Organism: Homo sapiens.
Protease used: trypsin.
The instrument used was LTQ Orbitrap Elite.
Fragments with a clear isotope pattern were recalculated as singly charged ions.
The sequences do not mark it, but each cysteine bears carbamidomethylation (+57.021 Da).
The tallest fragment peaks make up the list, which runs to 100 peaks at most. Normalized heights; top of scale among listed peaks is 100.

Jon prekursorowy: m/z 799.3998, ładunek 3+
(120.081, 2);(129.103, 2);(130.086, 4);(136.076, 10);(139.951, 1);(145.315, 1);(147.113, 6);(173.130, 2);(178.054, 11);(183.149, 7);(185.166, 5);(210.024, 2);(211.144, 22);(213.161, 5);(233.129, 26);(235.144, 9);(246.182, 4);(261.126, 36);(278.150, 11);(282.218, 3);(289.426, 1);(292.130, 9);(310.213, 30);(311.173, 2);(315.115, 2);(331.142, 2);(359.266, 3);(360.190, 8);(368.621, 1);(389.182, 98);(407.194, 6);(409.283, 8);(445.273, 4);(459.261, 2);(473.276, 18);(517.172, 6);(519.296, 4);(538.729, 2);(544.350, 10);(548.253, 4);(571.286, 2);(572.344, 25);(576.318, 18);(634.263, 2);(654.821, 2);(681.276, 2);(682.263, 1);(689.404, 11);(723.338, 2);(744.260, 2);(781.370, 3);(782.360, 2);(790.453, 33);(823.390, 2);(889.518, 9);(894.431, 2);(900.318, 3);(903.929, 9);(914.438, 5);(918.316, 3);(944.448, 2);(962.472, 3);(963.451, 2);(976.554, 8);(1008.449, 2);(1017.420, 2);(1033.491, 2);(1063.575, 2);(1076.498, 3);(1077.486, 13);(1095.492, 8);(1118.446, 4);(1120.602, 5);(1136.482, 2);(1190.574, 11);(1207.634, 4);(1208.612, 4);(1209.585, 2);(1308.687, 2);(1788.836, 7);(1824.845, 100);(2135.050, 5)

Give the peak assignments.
{"147.113": "y1+", "246.182": "y2+", "359.266": "y3+", "519.296": "y4+", "576.318": "y5+", "689.404": "y6+", "790.453": "y7+", "889.518": "y8+", "976.554": "y9+", "1063.575": "y10+", "1120.602": "y11+", "1207.634": "y12+", "1308.687": "y13+", "1824.845": "y18+", "962.472": "y19++", "360.190": "b3+", "473.276": "b4+", "572.344": "b5+", "129.103": "y1-H2O+", "130.086": "y1-NH3+", "903.929": "y18-H2O++", "235.144": "a2+", "544.350": "a5+", "183.149": "internal PL-CO", "185.166": "internal LV-CO", "211.144": "internal PL", "213.161": "internal LV", "233.129": "internal YP-CO", "261.126": "internal YP", "310.213": "internal PLV", "331.142": "internal LGC", "517.172": "internal PGCSD", "136.076": "Y immonium"}

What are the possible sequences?
* VYPLVPGCSDTSGSSVTLGCLVK: 99%

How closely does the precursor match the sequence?
We calculate m/z 799.3994, so the error is +0.5 ppm.

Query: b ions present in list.
b3, b4 and b5.